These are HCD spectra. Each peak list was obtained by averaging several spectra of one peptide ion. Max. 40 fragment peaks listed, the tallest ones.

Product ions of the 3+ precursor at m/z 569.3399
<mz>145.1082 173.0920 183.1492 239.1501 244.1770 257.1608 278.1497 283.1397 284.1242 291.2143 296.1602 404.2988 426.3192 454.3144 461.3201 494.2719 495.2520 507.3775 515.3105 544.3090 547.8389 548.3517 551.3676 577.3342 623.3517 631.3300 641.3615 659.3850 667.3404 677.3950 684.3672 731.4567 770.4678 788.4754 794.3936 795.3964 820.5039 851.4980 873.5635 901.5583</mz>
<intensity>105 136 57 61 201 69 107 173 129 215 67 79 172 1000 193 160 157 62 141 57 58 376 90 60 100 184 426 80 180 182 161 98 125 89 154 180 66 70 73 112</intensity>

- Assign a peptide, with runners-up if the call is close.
  [iTRAQ4plex]-RLTVSSLQESGLK[iTRAQ4plex]
P(correct): 99%

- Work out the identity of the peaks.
  548.3517: y4
291.2143: y1
461.3201: y3
677.3950: y5
515.3105: b8^2
770.4678: b6-H2O
901.5583: b7
145.1082: cleaved tag
623.3517: b10^2
788.4754: b6
659.3850: y5-H2O
404.2988: y2
873.5635: a7